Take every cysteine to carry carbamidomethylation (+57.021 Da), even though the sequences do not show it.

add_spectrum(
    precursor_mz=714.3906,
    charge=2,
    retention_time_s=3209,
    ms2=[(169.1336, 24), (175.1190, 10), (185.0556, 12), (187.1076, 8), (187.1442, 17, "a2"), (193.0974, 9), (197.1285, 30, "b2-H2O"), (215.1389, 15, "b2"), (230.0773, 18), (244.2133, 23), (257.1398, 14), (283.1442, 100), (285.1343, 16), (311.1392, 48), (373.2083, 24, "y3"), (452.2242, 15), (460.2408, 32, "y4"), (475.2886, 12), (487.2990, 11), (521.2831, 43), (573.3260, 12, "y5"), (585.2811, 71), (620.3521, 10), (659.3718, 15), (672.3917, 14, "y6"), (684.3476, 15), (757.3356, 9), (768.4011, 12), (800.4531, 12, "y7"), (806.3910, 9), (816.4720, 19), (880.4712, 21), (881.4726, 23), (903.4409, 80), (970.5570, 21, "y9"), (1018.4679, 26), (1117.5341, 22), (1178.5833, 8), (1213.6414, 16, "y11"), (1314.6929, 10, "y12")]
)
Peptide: ITDQGLQVISPEK
Confidence: 99%
Precursor mass error: -0.1 ppm
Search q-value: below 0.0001
Stretches of unproven order: D3-Q4, G5-L6, P11-K13

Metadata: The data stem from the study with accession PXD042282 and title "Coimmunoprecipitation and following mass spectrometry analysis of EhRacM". The specimen is from Entamoeba histolytica HM-1:IMSS. Experimental condition: strain: HM-1:IMSS; material: trophozoites; genotype: HA-EhRacM overexpression; treatment: DSP crosslinking; medium: BIS medium; extract: anti-HA co-immunoprecipitation eluate. Peptides were produced with trypsin as the protease. These spectra were measured on Orbitrap Fusion Lumos.